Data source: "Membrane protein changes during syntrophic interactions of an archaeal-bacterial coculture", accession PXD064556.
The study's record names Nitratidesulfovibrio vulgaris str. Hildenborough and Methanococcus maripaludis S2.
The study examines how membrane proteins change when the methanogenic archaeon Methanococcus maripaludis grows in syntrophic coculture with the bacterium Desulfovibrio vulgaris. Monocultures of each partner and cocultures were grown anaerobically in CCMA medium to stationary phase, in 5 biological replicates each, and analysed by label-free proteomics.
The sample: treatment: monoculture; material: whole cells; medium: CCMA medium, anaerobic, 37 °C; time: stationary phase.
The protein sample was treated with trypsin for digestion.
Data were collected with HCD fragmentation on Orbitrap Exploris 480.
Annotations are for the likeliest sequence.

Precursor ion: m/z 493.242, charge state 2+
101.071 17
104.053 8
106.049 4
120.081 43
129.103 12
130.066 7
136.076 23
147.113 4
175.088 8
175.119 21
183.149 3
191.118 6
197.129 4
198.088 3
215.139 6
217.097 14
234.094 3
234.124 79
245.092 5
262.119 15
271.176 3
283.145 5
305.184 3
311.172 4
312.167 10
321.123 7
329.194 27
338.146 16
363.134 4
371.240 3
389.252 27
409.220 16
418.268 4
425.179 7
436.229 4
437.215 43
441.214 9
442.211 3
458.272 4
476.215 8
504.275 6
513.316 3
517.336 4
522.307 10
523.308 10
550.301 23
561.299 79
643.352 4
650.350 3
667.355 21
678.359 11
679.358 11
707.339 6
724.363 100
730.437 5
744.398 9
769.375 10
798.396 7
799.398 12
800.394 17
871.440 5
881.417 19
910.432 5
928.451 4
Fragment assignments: [(120.081, "immonium F"), (136.076, "immonium Y"), (175.119, "y1"), (197.129, "int TL-H2O"), (215.139, "int TL"), (234.124, "a2"), (245.092, "b2-NH3"), (262.119, "b2"), (271.176, "y2-NH3"), (371.240, "y3-H2O"), (389.252, "y3"), (425.179, "b3"), (504.275, "y4"), (561.299, "y5"), (707.339, "y6-NH3"), (724.363, "y6"), (871.440, "y7")]
Suggested sequence: NFYGDTLR (confidence 0.99)
Matched intensity: 49%
Cleavages seen: 6 of 7
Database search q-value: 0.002
From protein: F420-non-reducing hydrogenase subunit alpha (vhuA, Q6LWL5)
Neutral mass: 984.469 Da
Residues the ladder does not order: T6-L7